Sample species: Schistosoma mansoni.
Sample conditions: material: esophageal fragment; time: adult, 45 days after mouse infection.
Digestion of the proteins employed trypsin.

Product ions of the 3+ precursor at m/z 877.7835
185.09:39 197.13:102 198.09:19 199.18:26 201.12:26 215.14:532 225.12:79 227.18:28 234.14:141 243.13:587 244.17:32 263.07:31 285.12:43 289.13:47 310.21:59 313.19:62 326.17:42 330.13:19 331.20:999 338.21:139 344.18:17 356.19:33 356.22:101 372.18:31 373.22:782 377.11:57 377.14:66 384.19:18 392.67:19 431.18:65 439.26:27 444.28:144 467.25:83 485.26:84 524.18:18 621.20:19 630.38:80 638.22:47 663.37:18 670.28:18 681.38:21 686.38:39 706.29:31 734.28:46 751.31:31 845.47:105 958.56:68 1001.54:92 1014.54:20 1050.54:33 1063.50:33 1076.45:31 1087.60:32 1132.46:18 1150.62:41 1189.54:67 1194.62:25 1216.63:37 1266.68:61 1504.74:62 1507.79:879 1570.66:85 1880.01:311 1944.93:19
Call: ELIELTVDDVC[+57.0215]KEELSQSVIPSK, 99%
Chemical formula: C113H191N27O42S
Calculated monoisotopic mass: 2630.3361 Da
Mass error: -2.8 ppm
Matched intensity: 53%
Backbone bonds with an ion: 11 of 22
From protein: Putative leucine-rich transmembrane proteins (A0A3Q0KPC2)
Observed mass: 2630.329 Da
Annotation: y2 +SK at 234.14 | y3 +P at 331.20 | y4 +I at 444.28 | y6 +SV at 630.38 | y8 +SQ at 845.47 | y9 +L at 958.56 | y10 +E at 1087.60 | y11 +E at 1216.63 | b2 +EL at 243.13 | b3 +I at 356.22 | b4 +E at 485.26 | y3-H2O at 313.19 | b2-H2O at 225.12 | b3-H2O at 338.21 | b4-H2O at 467.25 | b6-H2O at 681.38 | a2 at 215.14 | PS internal at 185.09 | LI-CO internal at 199.18 | TV internal at 201.12 | LI internal at 227.18 | C[+57.0215]K internal at 289.13 | VIP internal at 310.21 | ELT-H2O internal at 326.17 | VDD internal at 330.13 | ELT internal at 344.18 | EEL internal at 372.18 | TVDD internal at 431.18